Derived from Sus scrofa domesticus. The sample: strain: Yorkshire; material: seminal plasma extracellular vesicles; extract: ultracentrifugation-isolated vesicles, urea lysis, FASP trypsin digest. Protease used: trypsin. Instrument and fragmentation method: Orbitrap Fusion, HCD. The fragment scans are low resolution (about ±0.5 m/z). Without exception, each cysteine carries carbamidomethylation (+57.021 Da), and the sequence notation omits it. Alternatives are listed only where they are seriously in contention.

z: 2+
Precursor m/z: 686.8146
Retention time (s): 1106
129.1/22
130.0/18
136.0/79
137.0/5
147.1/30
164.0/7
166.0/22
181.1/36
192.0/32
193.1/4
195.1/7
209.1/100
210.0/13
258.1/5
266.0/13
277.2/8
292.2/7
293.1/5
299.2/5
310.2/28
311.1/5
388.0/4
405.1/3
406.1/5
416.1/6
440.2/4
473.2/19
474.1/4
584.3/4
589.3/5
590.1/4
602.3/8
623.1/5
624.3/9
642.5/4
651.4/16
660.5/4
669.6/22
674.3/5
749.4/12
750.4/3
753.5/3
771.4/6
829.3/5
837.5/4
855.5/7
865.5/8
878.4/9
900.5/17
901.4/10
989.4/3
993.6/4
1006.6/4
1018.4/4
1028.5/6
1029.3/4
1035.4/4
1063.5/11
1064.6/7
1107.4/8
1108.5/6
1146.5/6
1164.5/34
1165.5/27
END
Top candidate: AHGTQEFEYYK, probability 99%
Modifications: none
Elemental formula: C63H85N15O20
Theoretical neutral mass: 1371.6095 Da
Error: +3.7 ppm
Intensity explained: 68%
Measured neutral mass: 1371.615 Da
Residues the ladder does not order: none
Peak labels: 129.1 y1-H2O, 136.0 immonium Y, 147.1 y1, 181.1 a2, 209.1 b2, 266.0 b3, 292.2 y2-H2O, 310.2 y2, 473.2 y3, 474.1 y3 isotope, 584.3 y4-H2O, 602.3 y4, 624.3 b6, 651.4 y10++, 749.4 y5, 750.4 y5 isotope, 771.4 b7, 878.4 y6, 900.5 b8, 901.4 b8 isotope, 989.4 y7-NH3, 1006.6 y7, 1063.5 b9, 1064.6 b9 isotope, 1107.4 y8, 1108.5 y8 isotope, 1146.5 y9-H2O, 1164.5 y9, 1165.5 y9 isotope